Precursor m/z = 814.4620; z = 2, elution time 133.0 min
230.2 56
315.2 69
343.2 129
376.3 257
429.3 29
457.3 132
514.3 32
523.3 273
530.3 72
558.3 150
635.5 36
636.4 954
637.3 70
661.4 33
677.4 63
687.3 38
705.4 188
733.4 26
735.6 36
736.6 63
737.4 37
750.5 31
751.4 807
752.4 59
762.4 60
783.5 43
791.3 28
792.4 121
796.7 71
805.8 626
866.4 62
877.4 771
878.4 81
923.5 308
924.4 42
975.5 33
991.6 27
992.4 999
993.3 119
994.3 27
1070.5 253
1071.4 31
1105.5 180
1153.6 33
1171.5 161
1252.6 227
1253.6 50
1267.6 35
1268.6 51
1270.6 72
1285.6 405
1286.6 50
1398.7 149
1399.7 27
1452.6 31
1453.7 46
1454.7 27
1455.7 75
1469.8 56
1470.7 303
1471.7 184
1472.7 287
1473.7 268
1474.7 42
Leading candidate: (tmt)-LNTFGDDIFK(tmt) (very strong)
PTMs: a TMT 6/10/11-plex tag on the N-terminus and a TMT 6/10/11-plex tag on K10 | Calculated monoisotopic mass: 1626.9023 Da | Explained intensity: 78% | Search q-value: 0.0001 | Protein: Laminin subunit gamma-3 (LAMC3, Q9Y6N6) | Taxon: Homo sapiens | Order taken from the database: none
Marked peaks: 376.3 = y1, 523.3 = y2, 636.4 = y3, 751.4 = y4, 866.4 = y5, 923.5 = y6, 1070.5 = y7, 1171.5 = y8, 1285.6 = y9, 343.2 = b1, 457.3 = b2, 558.3 = b3, 705.4 = b4, 762.4 = b5, 877.4 = b6, 992.4 = b7, 1105.5 = b8, 1252.6 = b9, 733.4 = y4-H2O, 1153.6 = y8-H2O, 1267.6 = y9-H2O, 1268.6 = y9-NH3, 687.3 = b4-H2O, 975.5 = b7-NH3, 315.2 = a1, 429.3 = a2, 530.3 = a3, 677.4 = a4, 805.8 = p-H2O++, 637.3 = y3 M+1, 752.4 = y4 M+1, 878.4 = b6 M+1, 924.4 = y6 M+1, 993.3 = b7 M+1, 1071.4 = y7 M+1, 1253.6 = b9 M+1, 1286.6 = y9 M+1

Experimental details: The sample was taken from Homo sapiens. The proteins underwent trypsin digestion. The peptide ions were fragmented by CID; the mass spectrometer was Orbitrap Fusion. Low-resolution MS/MS; allow 0.5 m/z on fragment masses.